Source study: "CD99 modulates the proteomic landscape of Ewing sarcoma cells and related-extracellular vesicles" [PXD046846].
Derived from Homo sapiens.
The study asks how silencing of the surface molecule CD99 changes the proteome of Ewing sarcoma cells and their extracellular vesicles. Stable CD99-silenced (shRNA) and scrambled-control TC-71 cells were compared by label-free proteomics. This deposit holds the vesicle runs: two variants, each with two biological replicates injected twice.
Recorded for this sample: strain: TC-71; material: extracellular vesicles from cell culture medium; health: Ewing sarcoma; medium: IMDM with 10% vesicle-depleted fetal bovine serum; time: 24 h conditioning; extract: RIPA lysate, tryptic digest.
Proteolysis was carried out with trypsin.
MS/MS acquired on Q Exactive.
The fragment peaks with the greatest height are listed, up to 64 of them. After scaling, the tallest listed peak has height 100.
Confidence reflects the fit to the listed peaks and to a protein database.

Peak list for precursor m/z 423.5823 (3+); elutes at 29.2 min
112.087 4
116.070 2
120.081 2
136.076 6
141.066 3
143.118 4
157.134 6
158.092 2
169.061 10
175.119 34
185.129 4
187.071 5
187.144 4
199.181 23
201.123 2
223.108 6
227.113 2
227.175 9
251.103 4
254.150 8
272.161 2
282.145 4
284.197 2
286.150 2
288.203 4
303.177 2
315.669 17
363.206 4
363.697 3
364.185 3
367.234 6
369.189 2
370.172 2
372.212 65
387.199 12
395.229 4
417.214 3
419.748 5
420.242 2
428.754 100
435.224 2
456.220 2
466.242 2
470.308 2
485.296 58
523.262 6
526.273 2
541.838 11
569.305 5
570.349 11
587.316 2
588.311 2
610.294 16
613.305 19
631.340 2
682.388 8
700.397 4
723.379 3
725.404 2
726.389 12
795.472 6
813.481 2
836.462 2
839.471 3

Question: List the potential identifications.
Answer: EGLLLLSRPDR 99%

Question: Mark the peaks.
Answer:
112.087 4 Imm-R-17
116.070 2 none
120.081 2 none
136.076 6 none
141.066 3 none
143.118 4 none
157.134 6 none
158.092 2 y1-17
169.061 10 b2-18
175.119 34 y1
185.129 4 none
187.071 5 b2
187.144 4 none
199.181 23 LL-28 internal
201.123 2 LS internal
223.108 6 none
227.113 2 none
227.175 9 LL internal
251.103 4 none
254.150 8 none
272.161 2 a3
282.145 4 b3-18
284.197 2 GLL internal
286.150 2 none
288.203 4 none
303.177 2 none
315.669 17 y5^2
363.206 4 y6-18^2
363.697 3 y6-17^2
364.185 3 none
367.234 6 none
369.189 2 y3-18
370.172 2 y3-17
372.212 65 y6^2
387.199 12 y3
395.229 4 b4-18
417.214 3 none
419.748 5 y7-18^2
420.242 2 y7-17^2
428.754 100 y7^2
435.224 2 none
456.220 2 SRPD internal
466.242 2 none
470.308 2 LLSR internal
485.296 58 y8^2
523.262 6 none
526.273 2 y4-17
541.838 11 y9^2
569.305 5 none
570.349 11 y10^2
587.316 2 none
588.311 2 none
610.294 16 none
613.305 19 y5-17
631.340 2 none
682.388 8 none
700.397 4 none
723.379 3 none
725.404 2 y6-18
726.389 12 y6-17
795.472 6 none
813.481 2 none
836.462 2 none
839.471 3 y7-17
Probably co-isolated: AISYLISGYQR, charge 3, m/z 424.23; its peaks: b2 185.129, y2 303.177, b4 435.224, y3 466.242, y4 523.262, y5 610.294, y6 723.379, y7 836.462